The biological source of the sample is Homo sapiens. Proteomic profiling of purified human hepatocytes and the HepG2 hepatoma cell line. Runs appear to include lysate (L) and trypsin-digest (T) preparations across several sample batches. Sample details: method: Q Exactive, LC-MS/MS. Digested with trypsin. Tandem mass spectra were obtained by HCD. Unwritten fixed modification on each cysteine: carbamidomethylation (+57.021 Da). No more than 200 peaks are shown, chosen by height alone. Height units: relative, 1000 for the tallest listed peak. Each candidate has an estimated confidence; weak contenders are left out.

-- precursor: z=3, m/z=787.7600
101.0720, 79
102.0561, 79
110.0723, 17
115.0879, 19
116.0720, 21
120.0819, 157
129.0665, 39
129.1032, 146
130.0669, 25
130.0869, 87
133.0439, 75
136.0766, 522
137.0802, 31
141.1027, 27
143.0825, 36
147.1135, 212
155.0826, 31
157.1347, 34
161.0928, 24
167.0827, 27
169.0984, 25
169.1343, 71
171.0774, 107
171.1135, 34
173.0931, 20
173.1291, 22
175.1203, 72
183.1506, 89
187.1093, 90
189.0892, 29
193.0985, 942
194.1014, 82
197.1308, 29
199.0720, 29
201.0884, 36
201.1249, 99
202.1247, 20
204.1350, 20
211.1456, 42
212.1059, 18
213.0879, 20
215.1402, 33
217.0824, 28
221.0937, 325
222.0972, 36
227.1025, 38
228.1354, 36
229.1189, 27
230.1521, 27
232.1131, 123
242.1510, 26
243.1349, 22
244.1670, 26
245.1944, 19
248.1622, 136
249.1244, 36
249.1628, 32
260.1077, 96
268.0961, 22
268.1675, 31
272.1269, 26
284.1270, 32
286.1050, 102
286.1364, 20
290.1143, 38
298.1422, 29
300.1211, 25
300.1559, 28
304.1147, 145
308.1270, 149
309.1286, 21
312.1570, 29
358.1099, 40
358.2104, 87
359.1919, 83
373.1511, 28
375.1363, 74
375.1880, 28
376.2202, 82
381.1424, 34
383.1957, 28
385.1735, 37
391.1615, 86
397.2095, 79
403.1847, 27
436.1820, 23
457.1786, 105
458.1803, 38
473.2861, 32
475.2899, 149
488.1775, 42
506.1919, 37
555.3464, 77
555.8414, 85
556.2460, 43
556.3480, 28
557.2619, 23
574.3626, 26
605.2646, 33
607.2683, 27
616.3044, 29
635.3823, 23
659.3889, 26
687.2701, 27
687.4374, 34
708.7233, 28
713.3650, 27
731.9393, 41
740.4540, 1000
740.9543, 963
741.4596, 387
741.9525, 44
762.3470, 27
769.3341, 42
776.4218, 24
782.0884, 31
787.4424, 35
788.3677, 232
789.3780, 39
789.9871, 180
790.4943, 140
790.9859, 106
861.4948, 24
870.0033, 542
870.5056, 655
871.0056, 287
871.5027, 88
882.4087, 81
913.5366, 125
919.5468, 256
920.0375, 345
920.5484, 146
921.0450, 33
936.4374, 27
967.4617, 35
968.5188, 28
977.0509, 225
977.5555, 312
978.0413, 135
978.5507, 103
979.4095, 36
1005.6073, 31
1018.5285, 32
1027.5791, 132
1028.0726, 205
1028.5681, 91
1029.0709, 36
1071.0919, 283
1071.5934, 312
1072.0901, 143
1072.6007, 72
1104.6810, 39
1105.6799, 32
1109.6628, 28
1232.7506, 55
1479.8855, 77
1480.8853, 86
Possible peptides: {"GYSTDVCVPISRLPEIVVQTK": 0.99}
PTMs: only the fixed ones | Formula: C104H173N27O33S | Calculated mass: 2360.2410 Da | Mass error: +7.3 ppm | Cleavages seen: 15 of 20 | Source protein: Probable D-lactate dehydrogenase, mitochondrial (LDHD, Q86WU2) | Residues: 386-406 | Observed mass: 2360.258 Da | Order not fixed by the main ion series: G1-Y2, P9-I10, S11-L13, P14-E15
Fragment matches:
  147.1135 y1
  248.1622 y2
  376.2202 y3
  475.2899 y4
  574.3626 y5
  687.4374 y6
  913.5366 y8
  635.3823 y11^2+
  1479.8855 y13
  740.4540 y13^2+
  789.9871 y14^2+
  870.0033 y15^2+
  919.5468 y16^2+
  977.0509 y17^2+
  1027.5791 y18^2+
  1071.0919 y19^2+
  221.0937 b2
  308.1270 b3
  129.1032 y1-18
  130.0869 y1-17
  230.1521 y2-18
  116.0720 y2-17^2+
  358.2104 y3-18
  359.1919 y3-17
  731.9393 y13-17^2+
  861.4948 y15-17^2+
  290.1143 b3-18
  391.1615 b4-18
  506.1919 b5-18
  605.2646 b6-18
  193.0985 a2
  782.0884 precursor-17^3+
  161.0928 ST-28 internal
  169.1343 VP-28 internal
  171.0774 ST-18 internal
  173.1291 IS-28 internal
  183.1506 PI-28 internal
  189.0892 ST internal
  197.1308 VP internal
  199.0720 TD-18 internal
  201.1249 IS internal
  211.1456 PI internal
  215.1402 EI-28 internal
  217.0824 TD internal
  227.1025 PE internal
  228.1354 VQ internal
  232.1131 VC-28 internal
  243.1349 EI internal
  260.1077 VC internal
  286.1050 STD-18 internal
  304.1147 STD internal
  375.1363 DVC internal
  403.1847 STDV internal
  101.0720 immonium Q
  102.0561 immonium E
  133.0439 immonium C(cam)
  136.0766 immonium Y
  137.0802 immonium Y isotope
  194.1014 a2 isotope
  222.0972 b2 isotope
  249.1628 y2 isotope
  309.1286 b3 isotope
  740.9543 y13^2+ isotope
  741.4596 y13^2+ 2nd isotope
  790.4943 y14^2+ isotope
  870.5056 y15^2+ isotope
  871.0056 y15^2+ 2nd isotope
  871.5027 y15^2+ 3rd isotope
  977.5555 y17^2+ isotope
  1028.0726 y18^2+ isotope
  1028.5681 y18^2+ 2nd isotope
  1029.0709 y18^2+ 3rd isotope
  1071.5934 y19^2+ isotope
  1072.0901 y19^2+ 2nd isotope
  1072.6007 y19^2+ 3rd isotope
  1480.8853 y13 isotope